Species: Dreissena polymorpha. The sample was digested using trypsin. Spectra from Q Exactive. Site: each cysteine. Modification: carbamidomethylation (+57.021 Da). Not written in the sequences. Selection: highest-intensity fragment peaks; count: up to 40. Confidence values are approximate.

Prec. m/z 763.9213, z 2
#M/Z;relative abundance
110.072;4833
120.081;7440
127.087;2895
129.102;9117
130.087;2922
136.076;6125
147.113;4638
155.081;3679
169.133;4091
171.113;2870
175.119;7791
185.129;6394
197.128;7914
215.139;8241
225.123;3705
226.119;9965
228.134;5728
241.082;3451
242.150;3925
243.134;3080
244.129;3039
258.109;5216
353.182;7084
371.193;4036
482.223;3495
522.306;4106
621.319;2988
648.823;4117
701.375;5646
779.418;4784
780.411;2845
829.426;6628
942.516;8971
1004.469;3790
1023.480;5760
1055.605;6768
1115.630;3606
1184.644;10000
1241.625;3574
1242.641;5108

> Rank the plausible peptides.
  ATAVELLQHEFIR (0.99)

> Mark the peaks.
1184.644 -> y9, 226.119 -> b3-H2O, 942.516 -> y7, 175.119 -> y1, 120.081 -> immonium F, 1055.605 -> y8, 829.426 -> y6, 701.375 -> y5, 110.072 -> immonium H, 155.081 -> b2-H2O, 244.129 -> b3

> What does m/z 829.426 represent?
The ion y6 gives the peak at m/z 829.426; it corresponds to the last 6 residues (QHEFIR), charge 1+.